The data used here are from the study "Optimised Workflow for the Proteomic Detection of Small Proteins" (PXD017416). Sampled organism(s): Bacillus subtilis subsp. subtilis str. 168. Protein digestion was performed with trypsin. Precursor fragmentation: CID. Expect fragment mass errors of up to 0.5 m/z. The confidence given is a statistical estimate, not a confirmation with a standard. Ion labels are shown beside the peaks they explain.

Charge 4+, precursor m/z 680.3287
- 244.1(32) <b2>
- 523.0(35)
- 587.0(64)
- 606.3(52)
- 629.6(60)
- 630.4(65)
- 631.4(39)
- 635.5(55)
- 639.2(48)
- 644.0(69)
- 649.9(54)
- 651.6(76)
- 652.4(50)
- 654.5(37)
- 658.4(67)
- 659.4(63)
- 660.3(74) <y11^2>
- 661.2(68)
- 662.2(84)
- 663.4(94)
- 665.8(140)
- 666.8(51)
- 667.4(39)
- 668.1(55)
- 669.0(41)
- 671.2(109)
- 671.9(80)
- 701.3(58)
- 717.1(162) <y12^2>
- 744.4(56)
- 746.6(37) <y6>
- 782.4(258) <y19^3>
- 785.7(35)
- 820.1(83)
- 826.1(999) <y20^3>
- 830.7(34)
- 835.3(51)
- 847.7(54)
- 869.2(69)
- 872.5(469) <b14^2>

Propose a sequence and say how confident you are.
#1 NEMNEWVRNIIQESQTDAYIHK	99%

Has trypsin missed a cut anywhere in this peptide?
1 (after R8).